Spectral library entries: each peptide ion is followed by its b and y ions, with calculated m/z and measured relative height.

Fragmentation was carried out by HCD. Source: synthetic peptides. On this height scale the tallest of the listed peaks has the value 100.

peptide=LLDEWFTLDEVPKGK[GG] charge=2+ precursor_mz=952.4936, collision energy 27
m/z=227.175 relInt=6 ion=b2
m/z=261.156 relInt=4 ion=y1
m/z=318.177 relInt=10 ion=y2
m/z=342.202 relInt=9 ion=b3
m/z=446.272 relInt=4 ion=y3
m/z=471.245 relInt=14 ion=b4
m/z=543.325 relInt=100 ion=y4
m/z=642.393 relInt=14 ion=y5
m/z=657.324 relInt=14 ion=b5
m/z=717.375 relInt=3 ion=y11(2+)
m/z=771.436 relInt=11 ion=y6
m/z=804.393 relInt=9 ion=b6
m/z=839.410 relInt=4 ion=y13(2+)
m/z=886.463 relInt=31 ion=y7
m/z=905.440 relInt=6 ion=b7
m/z=999.547 relInt=20 ion=y8
m/z=1018.524 relInt=3 ion=b8
m/z=1100.595 relInt=36 ion=y9
m/z=1133.551 relInt=4 ion=b9
m/z=1247.663 relInt=30 ion=y10
m/z=1262.594 relInt=5 ion=b10
m/z=1361.662 relInt=5 ion=b11
m/z=1433.742 relInt=10 ion=y11
m/z=1562.785 relInt=1 ion=y12
m/z=1677.812 relInt=3 ion=y13

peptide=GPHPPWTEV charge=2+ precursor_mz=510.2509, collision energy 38
m/z=118.086 relInt=100 ion=y1
m/z=155.081 relInt=7 ion=b2
m/z=247.129 relInt=4 ion=y2
m/z=292.140 relInt=67 ion=b3
m/z=348.177 relInt=4 ion=y3
m/z=387.190 relInt=6 ion=b7(2+)
m/z=389.193 relInt=25 ion=b4
m/z=486.246 relInt=13 ion=b5
m/z=672.325 relInt=39 ion=b6
m/z=728.361 relInt=9 ion=y6
m/z=773.373 relInt=30 ion=b7
m/z=902.416 relInt=14 ion=b8

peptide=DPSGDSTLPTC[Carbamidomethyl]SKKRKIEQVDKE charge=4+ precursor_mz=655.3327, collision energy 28
m/z=148.060 relInt=11 ion=y1
m/z=213.087 relInt=30 ion=b2
m/z=276.155 relInt=12 ion=y2
m/z=300.119 relInt=26 ion=b3
m/z=357.140 relInt=9 ion=b4
m/z=391.182 relInt=4 ion=y3
m/z=472.167 relInt=9 ion=b5
m/z=616.000 relInt=77 ion=y15(3+)
m/z=653.695 relInt=15 ion=y16(3+)
m/z=660.247 relInt=8 ion=b7
m/z=687.377 relInt=12 ion=y17(3+)
m/z=716.388 relInt=44 ion=y18(3+)
m/z=743.383 relInt=6 ion=b20(3+)
m/z=744.431 relInt=4 ion=y12(2+)
m/z=754.730 relInt=23 ion=y19(3+)
m/z=773.331 relInt=8 ion=b8
m/z=773.737 relInt=77 ion=y20(3+)
m/z=781.725 relInt=5 ion=b21(3+)
m/z=802.748 relInt=87 ion=y21(3+)
m/z=824.446 relInt=15 ion=y13(2+)
m/z=874.970 relInt=8 ion=y14(2+)
m/z=923.496 relInt=100 ion=y15(2+)
m/z=980.038 relInt=10 ion=y16(2+)
m/z=1030.562 relInt=4 ion=y17(2+)

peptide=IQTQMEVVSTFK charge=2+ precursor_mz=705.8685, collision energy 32
m/z=147.113 relInt=13 ion=y1
m/z=242.150 relInt=79 ion=b2
m/z=294.181 relInt=14 ion=y2
m/z=343.198 relInt=13 ion=b3
m/z=395.229 relInt=16 ion=y3
m/z=471.256 relInt=2 ion=b4
m/z=482.261 relInt=46 ion=y4
m/z=534.773 relInt=1 ion=y9(2+)
m/z=581.329 relInt=31 ion=y5
m/z=602.297 relInt=1 ion=b5
m/z=649.326 relInt=2 ion=y11(2+)
m/z=680.398 relInt=25 ion=y6
m/z=809.440 relInt=32 ion=y7
m/z=940.481 relInt=48 ion=y8
m/z=1068.539 relInt=23 ion=y9
m/z=1169.587 relInt=100 ion=y10
m/z=1297.646 relInt=3 ion=y11

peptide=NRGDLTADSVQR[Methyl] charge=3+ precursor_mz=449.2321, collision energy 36
m/z=189.135 relInt=23 ion=y1
m/z=208.634 relInt=1 ion=y3(2+)
m/z=222.104 relInt=2 ion=b4(2+)
m/z=271.151 relInt=5 ion=b2
m/z=317.193 relInt=34 ion=y2
m/z=328.173 relInt=3 ion=b3
m/z=329.169 relInt=6 ion=b6(2+)
m/z=416.262 relInt=18 ion=y3
m/z=443.200 relInt=100 ion=b4
m/z=503.294 relInt=52 ion=y4
m/z=556.284 relInt=46 ion=b5
m/z=618.321 relInt=52 ion=y5
m/z=657.331 relInt=18 ion=b6
m/z=689.358 relInt=26 ion=y6
m/z=728.369 relInt=6 ion=b7
m/z=790.405 relInt=2 ion=y7
m/z=843.396 relInt=7 ion=b8
m/z=930.428 relInt=1 ion=b9

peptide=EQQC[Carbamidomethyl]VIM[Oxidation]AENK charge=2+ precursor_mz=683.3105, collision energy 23
m/z=147.113 relInt=8 ion=y1
m/z=258.108 relInt=26 ion=b2
m/z=261.156 relInt=33 ion=y2
m/z=386.167 relInt=10 ion=b3
m/z=390.198 relInt=15 ion=y3
m/z=461.235 relInt=52 ion=y4
m/z=490.731 relInt=7 ion=y8(2+)
m/z=554.760 relInt=43 ion=y9(2+)
m/z=608.271 relInt=88 ion=y5
m/z=618.789 relInt=5 ion=y10(2+)
m/z=645.266 relInt=8 ion=b5
m/z=721.355 relInt=100 ion=y6
m/z=758.350 relInt=8 ion=b6
m/z=820.423 relInt=46 ion=y7
m/z=905.386 relInt=5 ion=b7
m/z=980.454 relInt=67 ion=y8
m/z=1105.465 relInt=3 ion=b9
m/z=1108.513 relInt=42 ion=y9

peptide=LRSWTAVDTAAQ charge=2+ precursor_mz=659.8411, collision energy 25
m/z=147.076 relInt=54 ion=y1
m/z=218.114 relInt=40 ion=y2
m/z=270.192 relInt=3 ion=b2
m/z=289.151 relInt=6 ion=y3
m/z=390.198 relInt=3 ion=y4
m/z=407.732 relInt=7 ion=b7(2+)
m/z=465.246 relInt=8 ion=b8(2+)
m/z=505.225 relInt=5 ion=y5
m/z=515.769 relInt=52 ion=b9(2+)
m/z=543.304 relInt=6 ion=b4
m/z=551.288 relInt=46 ion=b10(2+)
m/z=586.807 relInt=52 ion=b11(2+)
m/z=604.294 relInt=2 ion=y6
m/z=644.352 relInt=11 ion=b5
m/z=675.331 relInt=2 ion=y7
m/z=715.389 relInt=20 ion=b6
m/z=814.457 relInt=58 ion=b7
m/z=929.484 relInt=33 ion=b8
m/z=1030.532 relInt=30 ion=b9
m/z=1101.569 relInt=89 ion=b10
m/z=1172.606 relInt=100 ion=b11

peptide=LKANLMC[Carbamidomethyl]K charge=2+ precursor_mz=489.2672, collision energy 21
m/z=147.113 relInt=6 ion=y1
m/z=242.186 relInt=34 ion=b2
m/z=307.143 relInt=9 ion=y2
m/z=313.223 relInt=4 ion=b3
m/z=427.266 relInt=1 ion=b4
m/z=432.725 relInt=47 ion=y7(2+)
m/z=438.184 relInt=7 ion=y3
m/z=540.350 relInt=3 ion=b5
m/z=551.268 relInt=5 ion=y4
m/z=665.311 relInt=12 ion=y5
m/z=671.391 relInt=4 ion=b6
m/z=736.348 relInt=100 ion=y6
m/z=831.422 relInt=4 ion=b7
m/z=864.443 relInt=4 ion=y7

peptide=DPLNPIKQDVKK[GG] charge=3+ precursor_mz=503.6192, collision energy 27
m/z=213.087 relInt=24 ion=b2
m/z=261.156 relInt=13 ion=y1
m/z=326.171 relInt=21 ion=b3
m/z=389.251 relInt=9 ion=y2
m/z=430.253 relInt=13 ion=y6(2+)
m/z=440.214 relInt=26 ion=b4
m/z=486.795 relInt=4 ion=y7(2+)
m/z=488.319 relInt=13 ion=y3
m/z=511.269 relInt=3 ion=b9(2+)
m/z=535.322 relInt=100 ion=y8(2+)
m/z=537.267 relInt=4 ion=b5
m/z=560.803 relInt=3 ion=b10(2+)
m/z=592.343 relInt=66 ion=y9(2+)
m/z=603.346 relInt=11 ion=y4
m/z=648.885 relInt=42 ion=y10(2+)
m/z=650.351 relInt=5 ion=b6
m/z=697.412 relInt=3 ion=y11(2+)
m/z=731.405 relInt=14 ion=y5
m/z=778.446 relInt=3 ion=b7
m/z=859.500 relInt=14 ion=y6
m/z=1021.531 relInt=3 ion=b9
m/z=1069.636 relInt=4 ion=y8

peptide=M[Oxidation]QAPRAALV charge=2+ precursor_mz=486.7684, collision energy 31
m/z=118.086 relInt=25 ion=y1
m/z=231.170 relInt=15 ion=y2
m/z=276.101 relInt=27 ion=b2
m/z=347.138 relInt=25 ion=b3
m/z=371.687 relInt=26 ion=b7(2+)
m/z=626.398 relInt=100 ion=y6
m/z=697.436 relInt=87 ion=y7
m/z=742.366 relInt=39 ion=b7
m/z=825.494 relInt=15 ion=y8
m/z=855.451 relInt=19 ion=b8

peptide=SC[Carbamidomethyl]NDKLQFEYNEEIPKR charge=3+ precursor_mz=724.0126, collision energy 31
m/z=175.119 relInt=34 ion=y1
m/z=200.637 relInt=3 ion=y3(2+)
m/z=248.070 relInt=36 ion=b2
m/z=257.179 relInt=2 ion=y4(2+)
m/z=303.214 relInt=5 ion=y2
m/z=321.700 relInt=2 ion=y5(2+)
m/z=386.222 relInt=4 ion=y6(2+)
m/z=400.267 relInt=100 ion=y3
m/z=423.692 relInt=4 ion=b7(2+)
m/z=443.243 relInt=12 ion=y7(2+)
m/z=477.140 relInt=14 ion=b4
m/z=497.227 relInt=5 ion=b8(2+)
m/z=513.351 relInt=46 ion=y4
m/z=524.775 relInt=15 ion=y8(2+)
m/z=561.748 relInt=12 ion=b9(2+)
m/z=589.296 relInt=3 ion=y9(2+)
m/z=605.235 relInt=9 ion=b5
m/z=642.393 relInt=53 ion=y5
m/z=643.280 relInt=3 ion=b10(2+)
m/z=662.830 relInt=6 ion=y10(2+)
m/z=700.301 relInt=9 ion=b11(2+)
m/z=718.319 relInt=29 ion=b6
m/z=764.822 relInt=7 ion=b12(2+)
m/z=771.436 relInt=49 ion=y6
m/z=783.402 relInt=3 ion=y12(2+)
m/z=829.344 relInt=4 ion=b13(2+)
m/z=846.377 relInt=34 ion=b7
m/z=885.479 relInt=69 ion=y7
m/z=904.963 relInt=4 ion=y14(2+)
m/z=961.984 relInt=14 ion=y15(2+)
m/z=993.446 relInt=20 ion=b8
m/z=1048.542 relInt=50 ion=y8
m/z=1122.488 relInt=20 ion=b9
m/z=1177.585 relInt=18 ion=y9
m/z=1285.552 relInt=5 ion=b10
m/z=1324.653 relInt=15 ion=y10
m/z=1452.712 relInt=3 ion=y11
m/z=1565.796 relInt=3 ion=y12
m/z=1657.680 relInt=2 ion=b13

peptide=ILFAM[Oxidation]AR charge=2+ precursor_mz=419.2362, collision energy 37
m/z=175.119 relInt=78 ion=y1
m/z=227.175 relInt=44 ion=b2
m/z=246.156 relInt=33 ion=y2
m/z=393.191 relInt=22 ion=y3
m/z=464.229 relInt=72 ion=y4
m/z=611.297 relInt=100 ion=y5
m/z=724.381 relInt=22 ion=y6

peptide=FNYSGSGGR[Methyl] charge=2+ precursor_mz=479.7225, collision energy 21
m/z=262.119 relInt=78 ion=b2
m/z=303.178 relInt=9 ion=y3
m/z=349.167 relInt=12 ion=y7(2+)
m/z=390.210 relInt=12 ion=y4
m/z=406.188 relInt=5 ion=y8(2+)
m/z=425.182 relInt=17 ion=b3
m/z=447.231 relInt=67 ion=y5
m/z=512.214 relInt=10 ion=b4
m/z=534.263 relInt=65 ion=y6
m/z=697.326 relInt=100 ion=y7
m/z=811.369 relInt=11 ion=y8